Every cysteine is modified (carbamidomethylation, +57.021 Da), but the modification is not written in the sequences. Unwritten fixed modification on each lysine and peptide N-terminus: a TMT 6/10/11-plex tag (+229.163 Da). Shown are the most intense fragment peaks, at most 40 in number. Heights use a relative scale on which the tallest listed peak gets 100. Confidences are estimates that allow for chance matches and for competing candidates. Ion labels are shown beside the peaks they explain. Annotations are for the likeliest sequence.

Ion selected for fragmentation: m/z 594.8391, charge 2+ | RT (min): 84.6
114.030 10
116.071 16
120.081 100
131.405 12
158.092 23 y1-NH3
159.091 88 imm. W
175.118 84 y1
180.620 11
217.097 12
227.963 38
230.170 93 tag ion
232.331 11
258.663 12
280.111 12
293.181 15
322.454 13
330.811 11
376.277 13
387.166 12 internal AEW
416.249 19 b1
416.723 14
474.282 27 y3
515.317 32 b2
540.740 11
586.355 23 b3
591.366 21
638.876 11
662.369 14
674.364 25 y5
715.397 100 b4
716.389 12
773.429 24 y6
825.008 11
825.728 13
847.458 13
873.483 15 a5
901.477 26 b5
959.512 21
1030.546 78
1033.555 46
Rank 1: WVAEWIR [0.99]
PTMs: only the fixed ones
Elemental formula: C55[13C]4H86N13[15N]O12
Monoisotopic mass: 1187.6654 Da
Mass error: -1.5 ppm
Bonds covered: 6 of 6
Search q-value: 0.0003
Precursor neutral mass: 1187.664 Da

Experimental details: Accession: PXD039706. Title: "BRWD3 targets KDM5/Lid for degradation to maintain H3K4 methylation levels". The material is from Drosophila melanogaster. Sample conditions: material: embryos; time: 18-24 h after egg laying; extract: anti-HA immunoprecipitation; mixed conditions: BRWD3-HA IP and Oregon-R control IP, 3 replicates each. Enzyme used for proteolysis: trypsin. Data were collected with HCD fragmentation on Orbitrap Fusion.